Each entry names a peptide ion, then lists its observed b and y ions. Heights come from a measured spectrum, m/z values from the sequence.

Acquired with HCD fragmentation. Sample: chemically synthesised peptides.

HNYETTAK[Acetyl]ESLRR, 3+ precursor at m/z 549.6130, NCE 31
#1 175.119 = 5 y1
#2 252.109 = 16 b2
#3 266.172 = 3 y4++
#4 415.172 = 1 b3
#5 501.788 = 2 y8++
#6 531.336 = 1 y4
#7 552.312 = 10 y9++
#8 616.833 = 13 y10++
#9 698.365 = 64 y11++
#10 736.860 = 2 b12++
#11 755.386 = 100 y12++
#12 817.348 = 1 b7

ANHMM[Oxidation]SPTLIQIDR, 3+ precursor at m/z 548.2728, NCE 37
#1 175.119 = 52 y1
#2 186.087 = 28 b2
#3 266.148 = 2 y4++
#4 290.146 = 13 y2
#5 322.690 = 2 y5++
#6 323.146 = 20 b3
#7 344.631 = 3 b6++
#8 393.157 = 3 b7++
#9 403.230 = 40 y3
#10 443.681 = 4 b8++
#11 454.187 = 14 b4
#12 500.223 = 2 b9++
#13 531.289 = 100 y4
#14 601.222 = 16 b5
#15 644.373 = 74 y5
#16 688.254 = 25 b6
#17 757.457 = 31 y6
#18 858.504 = 14 y7
#19 886.355 = 13 b8
#20 955.557 = 4 y8
#21 999.439 = 9 b9

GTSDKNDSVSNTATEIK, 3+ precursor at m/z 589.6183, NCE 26
#1 147.113 = 7 y1
#2 159.076 = 11 b2
#3 260.197 = 13 y2
#4 331.690 = 2 y6++
#5 359.654 = 1 b7++
#6 388.711 = 2 y7++
#7 389.239 = 3 y3
#8 403.170 = 16 b8++
#9 432.227 = 10 y8++
#10 452.704 = 7 b9++
#11 481.761 = 3 y9++
#12 489.230 = 3 b5
#13 490.287 = 20 y4
#14 496.220 = 10 b10++
#15 553.241 = 3 b11++
#16 561.324 = 38 y5
#17 603.273 = 3 b6
#18 603.765 = 14 b12++
#19 662.372 = 35 y6
#20 703.860 = 1 y13++
#21 718.300 = 10 b7
#22 761.373 = 4 y14++
#23 776.415 = 38 y7
#24 804.889 = 25 y15++
#25 805.332 = 66 b8
#26 863.447 = 100 y8
#27 904.401 = 33 b9
#28 962.515 = 6 y9
#29 991.433 = 7 b10

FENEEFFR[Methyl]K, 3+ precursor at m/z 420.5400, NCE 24
#1 147.113 = 2 y1
#2 232.653 = 2 y3++
#3 277.118 = 14 b2
#4 306.187 = 10 y4++
#5 317.230 = 4 y2
#6 370.708 = 5 y5++
#7 391.161 = 2 b3
#8 435.229 = 8 y6++
#9 464.298 = 14 y3
#10 492.251 = 92 y7++
#11 520.204 = 4 b4
#12 556.772 = 100 y8++
#13 611.366 = 21 y4
#14 649.246 = 2 b5
#15 740.409 = 17 y5
#16 869.452 = 5 y6

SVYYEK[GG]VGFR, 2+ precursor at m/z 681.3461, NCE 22
#1 175.119 = 4 y1
#2 187.108 = 12 b2
#3 322.187 = 7 y2
#4 350.171 = 17 b3
#5 379.209 = 23 y3
#6 478.277 = 11 y4
#7 506.764 = 10 y7++
#8 513.234 = 5 b4
#9 588.296 = 100 y8++
#10 637.830 = 2 y9++
#11 642.277 = 3 b5
#12 720.415 = 14 y5
#13 849.458 = 24 y6
#14 884.415 = 6 b6
#15 983.483 = 12 b7
#16 1012.521 = 38 y7
#17 1040.505 = 5 b8
#18 1175.584 = 30 y8
#19 1187.573 = 4 b9

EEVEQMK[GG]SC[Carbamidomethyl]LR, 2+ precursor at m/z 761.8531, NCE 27
#1 175.119 = 24 y1
#2 259.092 = 62 b2
#3 288.203 = 8 y2
#4 358.161 = 22 b3
#5 448.234 = 18 y3
#6 454.726 = 8 y6++
#7 487.203 = 14 b4
#8 518.755 = 13 y7++
#9 535.266 = 82 y4
#10 583.276 = 16 y8++
#11 615.262 = 12 b5
#12 632.810 = 42 y9++
#13 697.332 = 6 y10++
#14 746.303 = 10 b6
#15 777.404 = 85 y5
#16 908.444 = 100 y6
#17 988.440 = 8 b7
#18 1036.503 = 97 y7
#19 1165.545 = 81 y8
#20 1264.614 = 21 y9